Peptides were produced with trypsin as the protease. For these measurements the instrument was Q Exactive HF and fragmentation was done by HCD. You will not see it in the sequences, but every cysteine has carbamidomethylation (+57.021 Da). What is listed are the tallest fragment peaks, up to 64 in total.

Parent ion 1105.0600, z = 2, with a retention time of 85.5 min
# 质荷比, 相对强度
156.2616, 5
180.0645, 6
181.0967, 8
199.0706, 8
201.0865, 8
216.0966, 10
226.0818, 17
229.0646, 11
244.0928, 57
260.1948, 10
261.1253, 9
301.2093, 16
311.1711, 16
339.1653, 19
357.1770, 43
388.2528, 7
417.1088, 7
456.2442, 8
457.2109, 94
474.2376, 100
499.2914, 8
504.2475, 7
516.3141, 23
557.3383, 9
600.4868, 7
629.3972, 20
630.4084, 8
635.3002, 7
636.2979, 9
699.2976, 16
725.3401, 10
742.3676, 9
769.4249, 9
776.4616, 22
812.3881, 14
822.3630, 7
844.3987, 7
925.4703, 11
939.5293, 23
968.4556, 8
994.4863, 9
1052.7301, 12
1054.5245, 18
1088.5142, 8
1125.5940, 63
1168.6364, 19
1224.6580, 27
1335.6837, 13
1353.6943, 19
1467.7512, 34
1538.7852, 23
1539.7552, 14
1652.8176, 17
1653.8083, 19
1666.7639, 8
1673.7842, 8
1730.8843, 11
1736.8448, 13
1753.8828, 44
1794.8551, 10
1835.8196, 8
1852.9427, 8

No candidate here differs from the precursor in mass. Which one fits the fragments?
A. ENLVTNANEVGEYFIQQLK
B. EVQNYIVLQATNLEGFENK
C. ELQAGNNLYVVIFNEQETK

ENLVTNANEVGEYFIQQLK, candidate A. Matching the b and y ions to the spectrum gives 18 for A, 2 for B and 0 for C.

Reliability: 0.99
Interpreted peaks: y2+ (260.1948), y3+ (388.2528), y4+ (516.3141), y5+ (629.3972), y6+ (776.4616), y7+ (939.5293), y9+ (1125.5940), y10+ (1224.6580), y11+ (1353.6943), y12+ (1467.7512), y13+ (1538.7852), y14+ (1652.8176), y15+ (1753.8828), y16+ (1852.9427), b2+ (244.0928), b3+ (357.1770), b4+ (456.2442), b7+ (742.3676), y4-NH3+ (499.2914), y11-H2O+ (1335.6837), y15-NH3+ (1736.8448), b2-H2O+ (226.0818), b3-H2O+ (339.1653), b7-NH3+ (725.3401), a2+ (216.0966), y14+ iso1 (1653.8083)